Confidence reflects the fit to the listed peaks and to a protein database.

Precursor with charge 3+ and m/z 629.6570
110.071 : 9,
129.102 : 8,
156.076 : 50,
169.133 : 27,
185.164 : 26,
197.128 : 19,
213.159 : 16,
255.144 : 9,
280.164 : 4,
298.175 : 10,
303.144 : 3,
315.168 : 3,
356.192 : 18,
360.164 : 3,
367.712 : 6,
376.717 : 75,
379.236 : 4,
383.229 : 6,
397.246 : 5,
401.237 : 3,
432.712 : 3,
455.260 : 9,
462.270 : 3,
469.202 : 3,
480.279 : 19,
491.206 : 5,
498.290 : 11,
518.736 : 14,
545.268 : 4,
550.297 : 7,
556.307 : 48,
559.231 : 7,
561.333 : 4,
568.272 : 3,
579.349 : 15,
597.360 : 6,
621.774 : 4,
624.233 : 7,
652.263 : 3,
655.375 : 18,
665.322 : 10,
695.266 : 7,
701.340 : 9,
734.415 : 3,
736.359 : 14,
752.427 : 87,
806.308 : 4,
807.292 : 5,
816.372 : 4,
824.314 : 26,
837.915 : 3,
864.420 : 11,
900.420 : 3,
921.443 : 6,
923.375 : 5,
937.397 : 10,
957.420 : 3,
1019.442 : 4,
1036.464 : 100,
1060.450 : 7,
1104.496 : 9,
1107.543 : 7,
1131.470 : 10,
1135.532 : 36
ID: VLEAHDAQGDVPVTVTVH
Probability correct: 0.99
Elemental formula: C82H131N23O28
Calculated monoisotopic mass: 1885.9534 Da
Precursor error: -2.2 ppm
Protein: Complement C3 (C3, P01024)
Species: Homo sapiens
Order not fixed by the main ion series: V1-L2, E3-H5
Assignments: 110.071 (imm. H); 156.076 (y1); 169.133 (int(VP-CO)); 185.164 (a2); 197.128 (int(VP)); 213.159 (b2); 255.144 (y2); 280.164 (int(PVT-H2O)); 298.175 (int(PVT)); 356.192 (y3); 367.712 (y7-H2O^2); 376.717 (y7^2); 397.246 (int(VPVT)); 401.237 (int(VTVT)); 432.712 (b8^2); 455.260 (y4); 498.290 (int(PVTVT)); 518.736 (b10^2); 550.297 (b5); 556.307 (y5); 568.272 (b11^2); 597.360 (int(PVTVTV)); 655.375 (y6); 665.322 (b6); 734.415 (y7-H2O); 736.359 (b7); 752.427 (y7); 864.420 (b8); 921.443 (b9); 1019.442 (b10-NH3); 1036.464 (b10); 1107.543 (a11); 1135.532 (b11)

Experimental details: Species sampled: Homo sapiens. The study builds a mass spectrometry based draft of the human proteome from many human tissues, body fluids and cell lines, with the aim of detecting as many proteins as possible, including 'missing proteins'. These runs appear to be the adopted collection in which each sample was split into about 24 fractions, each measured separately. MS/MS fragmentation: HCD.